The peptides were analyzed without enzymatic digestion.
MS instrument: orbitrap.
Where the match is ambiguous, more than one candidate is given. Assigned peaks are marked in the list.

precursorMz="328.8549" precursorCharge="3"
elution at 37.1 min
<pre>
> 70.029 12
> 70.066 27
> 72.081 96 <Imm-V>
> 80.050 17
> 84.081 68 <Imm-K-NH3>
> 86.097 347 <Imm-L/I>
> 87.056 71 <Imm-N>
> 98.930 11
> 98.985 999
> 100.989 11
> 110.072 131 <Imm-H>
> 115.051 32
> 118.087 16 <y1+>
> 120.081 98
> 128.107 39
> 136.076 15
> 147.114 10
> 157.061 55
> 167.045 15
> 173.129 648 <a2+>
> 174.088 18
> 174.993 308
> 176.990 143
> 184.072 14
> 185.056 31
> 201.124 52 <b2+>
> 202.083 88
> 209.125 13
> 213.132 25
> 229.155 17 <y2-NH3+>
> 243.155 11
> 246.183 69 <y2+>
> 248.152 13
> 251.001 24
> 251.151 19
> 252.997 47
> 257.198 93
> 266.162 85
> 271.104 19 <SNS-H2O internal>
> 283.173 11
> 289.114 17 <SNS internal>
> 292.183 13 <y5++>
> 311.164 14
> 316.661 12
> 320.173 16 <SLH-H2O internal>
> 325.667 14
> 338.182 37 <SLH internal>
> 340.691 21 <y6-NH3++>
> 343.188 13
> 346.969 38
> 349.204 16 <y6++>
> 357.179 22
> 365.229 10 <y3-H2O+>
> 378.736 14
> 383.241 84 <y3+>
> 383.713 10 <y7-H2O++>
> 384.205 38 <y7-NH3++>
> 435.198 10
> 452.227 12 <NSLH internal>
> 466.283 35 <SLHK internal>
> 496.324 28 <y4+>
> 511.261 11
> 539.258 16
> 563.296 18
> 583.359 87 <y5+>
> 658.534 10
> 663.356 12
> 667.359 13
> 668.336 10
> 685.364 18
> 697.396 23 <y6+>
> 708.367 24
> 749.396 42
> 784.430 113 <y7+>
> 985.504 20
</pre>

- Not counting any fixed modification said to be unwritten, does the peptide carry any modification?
  No, nothing to report.

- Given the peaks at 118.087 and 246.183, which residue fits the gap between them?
  It works out to 128.096, which fits lysine (K) (residue mass 128.095).

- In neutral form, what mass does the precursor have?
  983.543 Da [(m/z − 1.00728) × 3].

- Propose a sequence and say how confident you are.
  {"SLSNSLHKV": "confident"}

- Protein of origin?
  Tripartite motif-containing protein 59 (TRIM59, Q8IWR1), residues 374 to 382.

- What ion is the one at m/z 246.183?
  The peak at m/z 246.183 comes from y2+, that is, the last 2 residues (KV), charge 1+.

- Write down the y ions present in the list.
  y1, y2, y3, y4, y5, y6 and y7.

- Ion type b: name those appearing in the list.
  b2.